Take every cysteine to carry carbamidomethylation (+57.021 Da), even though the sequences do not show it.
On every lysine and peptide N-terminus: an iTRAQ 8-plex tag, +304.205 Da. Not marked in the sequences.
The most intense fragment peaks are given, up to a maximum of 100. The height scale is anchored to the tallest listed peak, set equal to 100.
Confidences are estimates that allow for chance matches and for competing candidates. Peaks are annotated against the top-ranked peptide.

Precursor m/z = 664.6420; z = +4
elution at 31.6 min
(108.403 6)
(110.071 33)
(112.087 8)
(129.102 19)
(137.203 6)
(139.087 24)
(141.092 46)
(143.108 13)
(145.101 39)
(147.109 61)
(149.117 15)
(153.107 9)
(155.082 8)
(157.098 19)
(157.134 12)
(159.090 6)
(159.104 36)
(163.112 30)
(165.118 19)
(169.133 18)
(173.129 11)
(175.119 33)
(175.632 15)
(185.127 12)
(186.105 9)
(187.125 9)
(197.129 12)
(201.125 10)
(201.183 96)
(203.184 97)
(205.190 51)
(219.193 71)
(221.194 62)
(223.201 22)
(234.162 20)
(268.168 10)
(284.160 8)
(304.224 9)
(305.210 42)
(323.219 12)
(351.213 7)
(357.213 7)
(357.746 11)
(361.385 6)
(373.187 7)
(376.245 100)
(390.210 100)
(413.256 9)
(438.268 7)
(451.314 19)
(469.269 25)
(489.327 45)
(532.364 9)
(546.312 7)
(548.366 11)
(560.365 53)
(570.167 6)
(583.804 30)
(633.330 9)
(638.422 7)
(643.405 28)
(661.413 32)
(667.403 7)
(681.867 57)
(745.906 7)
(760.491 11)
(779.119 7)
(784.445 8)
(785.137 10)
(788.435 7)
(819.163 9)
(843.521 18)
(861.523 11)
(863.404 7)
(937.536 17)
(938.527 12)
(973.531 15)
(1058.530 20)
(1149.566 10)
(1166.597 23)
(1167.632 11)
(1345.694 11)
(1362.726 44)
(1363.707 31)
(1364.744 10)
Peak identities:
390.21  y4
376.25  b1
681.87  y11++
560.37  b3
489.33  b2
1362.73  y11
305.21  tag ion
175.12  y1
661.41  b4
583.80  y9++
643.41  b4-H2O
469.27  y6++
1166.60  y9
843.52  b6-H2O
937.54  y6
760.49  b5
1345.69  y11-NH3
861.52  b6
1149.57  y9-NH3
532.36  a3
633.33  y10++
112.09  imm(R-NH3)
373.19  y4-NH3
638.42  b7-H2O++
Call: ALATVTKPVGGDKN(+0.98)GGTR
Conf.: near certain
PTMs: deamidation on N14
Elemental formula: C94[13C]21H199N32[15N]3O35
Intensity explained: 38%
Backbone bonds with an ion: 12 of 17
Neutral mass: 2654.539 Da
Residues whose order the peaks leave open: G10-D12, K13-N14, G15-T17

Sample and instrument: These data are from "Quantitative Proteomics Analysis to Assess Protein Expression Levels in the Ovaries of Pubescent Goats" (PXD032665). Sample: Capra hircus. Conditions of this sample: strain: Anhui white goat; material: ovary; itraq mix: prepubertal and pubertal ovaries. Enzymatic digestion was performed using trypsin. Source instrument: Q Exactive HF.